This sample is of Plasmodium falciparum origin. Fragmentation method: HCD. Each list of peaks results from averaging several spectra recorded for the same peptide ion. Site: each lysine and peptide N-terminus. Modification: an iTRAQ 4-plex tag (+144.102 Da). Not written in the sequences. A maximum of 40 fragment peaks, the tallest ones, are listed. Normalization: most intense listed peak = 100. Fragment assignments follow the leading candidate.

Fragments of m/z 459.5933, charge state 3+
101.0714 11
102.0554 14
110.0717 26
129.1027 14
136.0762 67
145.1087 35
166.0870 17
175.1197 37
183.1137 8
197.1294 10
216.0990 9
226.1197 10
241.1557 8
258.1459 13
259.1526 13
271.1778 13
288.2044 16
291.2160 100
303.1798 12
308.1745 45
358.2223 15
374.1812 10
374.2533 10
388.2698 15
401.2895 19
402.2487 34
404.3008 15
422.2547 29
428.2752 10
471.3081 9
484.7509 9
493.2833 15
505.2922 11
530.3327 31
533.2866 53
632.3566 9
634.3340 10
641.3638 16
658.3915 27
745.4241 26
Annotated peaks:
- y1 +R, 175.1197
- y2 +I, 288.2044
- y3 +I, 401.2895
- y4 +E, 530.3327
- y5 +Q, 658.3915
- y6 +S, 745.4241
- b1 +Y, 308.1745
- b3 +PQ, 533.2866
- b4 +V, 632.3566
- y2-NH3, 271.1778
- y5-NH3, 641.3638
- a3, 505.2922
- int SQ, 216.0990
- int PQ, 226.1197
- imm Q, 101.0714
- imm E, 102.0554
- imm Y, 136.0762
- cleaved tag, 145.1087
Possible identities:
1. YPQVSQEIIR (prob. 0.99)
PTMs: only the fixed ones; Formula: C59[13C]3H101N16[15N]O18; Calculated monoisotopic mass: 1375.7581 Da